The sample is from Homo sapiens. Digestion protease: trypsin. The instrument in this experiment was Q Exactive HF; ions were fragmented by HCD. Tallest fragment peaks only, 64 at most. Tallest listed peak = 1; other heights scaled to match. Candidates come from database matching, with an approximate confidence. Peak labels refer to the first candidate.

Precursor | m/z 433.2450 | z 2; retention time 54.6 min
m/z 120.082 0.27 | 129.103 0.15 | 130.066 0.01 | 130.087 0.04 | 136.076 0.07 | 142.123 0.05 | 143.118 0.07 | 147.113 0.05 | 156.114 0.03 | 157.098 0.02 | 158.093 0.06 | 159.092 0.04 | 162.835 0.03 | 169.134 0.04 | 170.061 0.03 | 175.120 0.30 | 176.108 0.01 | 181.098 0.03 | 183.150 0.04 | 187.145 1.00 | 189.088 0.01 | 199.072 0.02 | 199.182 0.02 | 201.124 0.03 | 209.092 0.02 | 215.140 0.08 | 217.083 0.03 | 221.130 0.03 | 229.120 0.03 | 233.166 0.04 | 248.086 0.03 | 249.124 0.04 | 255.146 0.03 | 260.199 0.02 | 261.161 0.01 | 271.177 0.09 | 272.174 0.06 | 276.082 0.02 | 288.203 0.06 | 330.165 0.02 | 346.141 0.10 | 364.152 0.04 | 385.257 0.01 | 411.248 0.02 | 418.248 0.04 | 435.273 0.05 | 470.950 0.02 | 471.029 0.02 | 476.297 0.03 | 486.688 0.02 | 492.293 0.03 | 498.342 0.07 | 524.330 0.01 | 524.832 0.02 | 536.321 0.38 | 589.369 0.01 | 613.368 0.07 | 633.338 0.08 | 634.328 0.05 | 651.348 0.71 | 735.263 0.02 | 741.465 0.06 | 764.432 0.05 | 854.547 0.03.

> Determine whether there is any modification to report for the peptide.
No, nothing to report.

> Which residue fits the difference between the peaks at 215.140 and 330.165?
Gap: 115.025 | Match: aspartate (D) | Residue mass: 115.027

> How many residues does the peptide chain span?
7 residues.

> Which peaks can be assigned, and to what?
mz,ion
175.120,y1 +R
288.203,y2 +L
435.273,y3 +F
536.321,y4 +T
651.348,y5 +D
764.432,y6 +L
215.140,b2 +TL
330.165,b3 +D
158.093,y1-NH3
271.177,y2-NH3
418.248,y3-NH3
633.338,y5-H2O
634.328,y5-NH3
187.145,a2
189.088,int. DT-CO
199.072,int. DT-H2O
201.124,int. LD-CO
217.083,int. DT
221.130,int. TF-CO
229.120,int. LD
233.166,int. FL-CO
249.124,int. TF
261.161,int. FL
346.141,int. DTF-H2O
364.152,int. DTF
120.082,F immonium

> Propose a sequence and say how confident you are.
TLDTFLR
Assignment confidence: almost certain, 99%
Probable co-eluting peptide: M[+15.9949]TPPIKDLLPR, charge 3, m/z 432.92; its peaks: y2 272.174, y3 385.257, y4 498.342, y5 613.368, y6 741.465, y7 854.547